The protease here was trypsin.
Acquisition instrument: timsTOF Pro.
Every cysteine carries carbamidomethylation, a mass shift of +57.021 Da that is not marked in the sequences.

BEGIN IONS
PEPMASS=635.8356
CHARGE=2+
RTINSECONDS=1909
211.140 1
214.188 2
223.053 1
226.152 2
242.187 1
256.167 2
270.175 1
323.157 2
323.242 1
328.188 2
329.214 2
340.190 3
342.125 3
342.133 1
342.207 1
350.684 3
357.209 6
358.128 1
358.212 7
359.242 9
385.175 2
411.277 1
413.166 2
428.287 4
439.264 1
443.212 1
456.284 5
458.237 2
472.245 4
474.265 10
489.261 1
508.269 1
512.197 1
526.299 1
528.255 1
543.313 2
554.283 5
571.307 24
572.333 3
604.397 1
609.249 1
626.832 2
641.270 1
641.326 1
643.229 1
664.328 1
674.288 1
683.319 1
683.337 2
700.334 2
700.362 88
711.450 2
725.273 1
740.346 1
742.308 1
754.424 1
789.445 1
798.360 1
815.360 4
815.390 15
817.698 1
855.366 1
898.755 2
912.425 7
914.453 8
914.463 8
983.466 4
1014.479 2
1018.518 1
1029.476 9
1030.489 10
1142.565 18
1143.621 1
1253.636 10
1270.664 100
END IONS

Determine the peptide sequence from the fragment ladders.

Taking the precursor at m/z 635.8356 with its charge of 2+, we get a neutral mass of 1269.657 Da.

The y ions, taken from the C-terminus, build up from water plus a proton (19.018):
y 359.242: +340.224 = a gap, left open
y 474.265: +115.023 = D
y 700.362: +226.097 = perhaps E + P (order unknown)
y 815.390: +115.028 = D
y 914.453: +99.063 = V
y 1029.476: +115.023 = D
y 1142.565: +113.089 = L/I
From the last y ion up to MH+: 128.10 = K

b series read N-terminus first; origin at a proton (1.007):
b2 242.187: +241.180 = perhaps K + L/I (order unknown)
b3 357.209: +115.022 = D
b4 456.284: +99.075 = V
b5 571.307: +115.023 = D
b 912.425: +341.118 = a gap, left open
b 983.466: +71.041 = A
Mass difference, last b ion to MH+ minus H2O: 269.19 = perhaps L/I + R (order unknown)

What the steps support is KLDVD<226.097>DA<269.19>; they leave the rest open. I and L are not distinguished.

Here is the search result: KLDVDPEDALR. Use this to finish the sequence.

PE accounts for the 226.097 gap (calc. 226.095).
LR accounts for the 269.19 gap (calc. 269.185).
The peptide's calculated mass is 1269.656 Da.

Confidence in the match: 0.99
Interpreted peaks:
214.188: a2
242.187: b2
328.188: int(LDV)
329.214: a3
340.190: b3-17
350.684: y6^2+
357.209: b3
359.242: y3
413.166: int(PEDA)
428.287: a4
443.212: int(LDVD)
456.284: b4
474.265: y4
543.313: a5
554.283: b5-17
571.307: b5
626.832: prec-18^2+
683.337: y6-17
700.362: y6
798.360: y7-17
815.390: y7
912.425: b8
914.453: y8
983.466: b9
1029.476: y9
1142.565: y10
1270.664: prec